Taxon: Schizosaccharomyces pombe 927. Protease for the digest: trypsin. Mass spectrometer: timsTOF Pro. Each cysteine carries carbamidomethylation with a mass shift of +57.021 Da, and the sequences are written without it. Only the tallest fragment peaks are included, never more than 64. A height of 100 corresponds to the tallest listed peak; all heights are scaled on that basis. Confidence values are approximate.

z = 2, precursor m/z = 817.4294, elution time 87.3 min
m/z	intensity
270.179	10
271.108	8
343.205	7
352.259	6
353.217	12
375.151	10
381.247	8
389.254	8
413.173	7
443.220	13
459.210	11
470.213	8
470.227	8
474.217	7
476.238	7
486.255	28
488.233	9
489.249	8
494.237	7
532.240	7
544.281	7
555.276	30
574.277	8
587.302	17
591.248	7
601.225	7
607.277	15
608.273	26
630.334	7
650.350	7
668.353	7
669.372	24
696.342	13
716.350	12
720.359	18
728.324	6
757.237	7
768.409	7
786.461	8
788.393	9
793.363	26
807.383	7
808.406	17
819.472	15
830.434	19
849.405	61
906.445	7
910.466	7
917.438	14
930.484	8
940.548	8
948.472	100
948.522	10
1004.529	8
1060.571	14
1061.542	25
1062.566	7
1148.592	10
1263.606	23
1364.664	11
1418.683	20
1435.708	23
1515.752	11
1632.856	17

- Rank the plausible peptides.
  VVATDSIVELMEAEK (prob. 0.90)

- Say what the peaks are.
  270.179 b3
353.217 b4-H2O
375.151 ATDS internal
459.210 y4-NH3
476.238 y4
486.255 b5
555.276 b6-H2O
607.277 y5
668.353 b7-H2O
720.359 y6
808.406 prec-H2O++
849.405 y7
948.472 y8
1061.542 y9
1148.592 y10
1263.606 y11
1364.664 y12
1418.683 y13-NH3
1435.708 y13

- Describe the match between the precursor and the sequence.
  The deviation from the calculated m/z of 817.4213 is +9.9 ppm.

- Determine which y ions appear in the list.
  y4, y5, y6, y7, y8, y9, y10, y11, y12 and y13.

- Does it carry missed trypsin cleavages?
  No site was missed.